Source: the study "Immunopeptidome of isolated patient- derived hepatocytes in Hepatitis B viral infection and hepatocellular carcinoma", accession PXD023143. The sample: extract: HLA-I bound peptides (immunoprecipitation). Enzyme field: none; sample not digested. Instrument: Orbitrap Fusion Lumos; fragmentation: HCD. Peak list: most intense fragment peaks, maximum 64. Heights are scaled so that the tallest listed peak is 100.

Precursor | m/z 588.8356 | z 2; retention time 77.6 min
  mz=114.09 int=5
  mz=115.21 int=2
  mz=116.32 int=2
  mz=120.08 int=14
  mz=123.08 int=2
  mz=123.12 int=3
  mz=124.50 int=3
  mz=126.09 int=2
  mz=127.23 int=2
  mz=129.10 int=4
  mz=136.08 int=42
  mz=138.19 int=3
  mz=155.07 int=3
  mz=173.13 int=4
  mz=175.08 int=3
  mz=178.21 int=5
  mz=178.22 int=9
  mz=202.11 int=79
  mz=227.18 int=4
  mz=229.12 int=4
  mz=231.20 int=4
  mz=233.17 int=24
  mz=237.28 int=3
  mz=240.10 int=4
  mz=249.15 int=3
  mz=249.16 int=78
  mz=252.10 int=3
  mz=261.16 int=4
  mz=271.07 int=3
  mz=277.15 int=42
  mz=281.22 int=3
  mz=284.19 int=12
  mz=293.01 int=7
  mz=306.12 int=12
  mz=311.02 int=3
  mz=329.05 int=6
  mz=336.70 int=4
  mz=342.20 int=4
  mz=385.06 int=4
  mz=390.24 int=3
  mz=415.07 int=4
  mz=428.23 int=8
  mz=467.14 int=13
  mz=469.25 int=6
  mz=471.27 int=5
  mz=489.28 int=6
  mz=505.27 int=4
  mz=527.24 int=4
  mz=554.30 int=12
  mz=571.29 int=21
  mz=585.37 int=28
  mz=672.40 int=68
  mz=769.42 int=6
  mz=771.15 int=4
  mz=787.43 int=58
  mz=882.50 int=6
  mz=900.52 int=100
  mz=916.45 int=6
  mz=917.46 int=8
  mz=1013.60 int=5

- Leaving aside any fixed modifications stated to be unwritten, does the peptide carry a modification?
  No modifications to list.

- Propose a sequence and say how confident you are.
  YLLDSPSLRL (99%)

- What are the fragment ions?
  y1-H2O	114.09
Imm-Y	136.08
int LL	227.18
int LD	229.12
a2	249.16
b2	277.15
y5-H2O²⁺	284.19
y6²⁺	336.70
int LLD	342.20
b3	390.24
b4	505.27
y5	585.37
y6	672.40
y7-H2O	769.42
y7	787.43
y8-H2O	882.50
y8	900.52
y9	1013.60

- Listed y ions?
  y5, y6, y7, y8 and y9.

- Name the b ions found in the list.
  b2, b3 and b4.

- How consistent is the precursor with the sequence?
  Error in ppm: +1.4 (calculated m/z 588.8348).